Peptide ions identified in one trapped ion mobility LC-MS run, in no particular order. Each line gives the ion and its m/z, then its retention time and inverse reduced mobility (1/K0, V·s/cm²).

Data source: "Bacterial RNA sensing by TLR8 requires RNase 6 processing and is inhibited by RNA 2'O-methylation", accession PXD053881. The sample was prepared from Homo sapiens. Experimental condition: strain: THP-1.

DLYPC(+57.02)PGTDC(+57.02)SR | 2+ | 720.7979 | 31.1 min | 0.962
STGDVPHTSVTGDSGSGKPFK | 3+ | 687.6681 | 19.4 min | 0.923
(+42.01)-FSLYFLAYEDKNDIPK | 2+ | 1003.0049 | 87.9 min | 1.223
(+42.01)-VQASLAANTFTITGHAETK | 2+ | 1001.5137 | 60.6 min | 1.232
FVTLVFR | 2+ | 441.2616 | 63.4 min | 0.766
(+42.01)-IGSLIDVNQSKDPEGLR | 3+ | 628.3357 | 48.1 min | 0.869
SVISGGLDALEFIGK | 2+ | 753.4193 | 85.6 min | 1.020
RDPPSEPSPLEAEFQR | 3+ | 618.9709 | 44.1 min | 0.799
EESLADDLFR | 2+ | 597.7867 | 67.2 min | 0.913
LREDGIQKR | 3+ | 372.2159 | 3.0 min | 0.716
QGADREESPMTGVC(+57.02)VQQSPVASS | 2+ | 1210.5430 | 45.6 min | 1.230
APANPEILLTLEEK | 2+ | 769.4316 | 73.4 min | 1.027
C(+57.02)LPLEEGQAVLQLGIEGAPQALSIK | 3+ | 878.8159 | 90.0 min | 1.122
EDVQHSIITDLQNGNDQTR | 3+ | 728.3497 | 53.6 min | 0.866
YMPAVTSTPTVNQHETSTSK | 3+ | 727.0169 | 29.8 min | 0.909
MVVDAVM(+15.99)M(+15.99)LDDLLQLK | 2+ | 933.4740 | 91.7 min | 1.154
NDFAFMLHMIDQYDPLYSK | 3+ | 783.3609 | 92.5 min | 0.922
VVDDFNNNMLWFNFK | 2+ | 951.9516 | 87.2 min | 1.118
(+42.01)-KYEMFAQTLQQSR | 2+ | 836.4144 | 57.6 min | 1.056
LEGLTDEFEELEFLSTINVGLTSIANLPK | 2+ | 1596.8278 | 95.3 min | 1.534
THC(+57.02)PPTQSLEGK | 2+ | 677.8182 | 8.1 min | 0.946
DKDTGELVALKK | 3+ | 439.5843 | 16.8 min | 0.755
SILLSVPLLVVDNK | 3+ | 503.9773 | 88.0 min | 0.838
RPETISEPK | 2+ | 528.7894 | 7.1 min | 0.885
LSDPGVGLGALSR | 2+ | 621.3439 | 53.3 min | 0.919
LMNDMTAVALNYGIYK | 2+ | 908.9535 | 77.7 min | 1.112
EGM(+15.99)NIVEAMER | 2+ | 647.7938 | 41.6 min | 0.918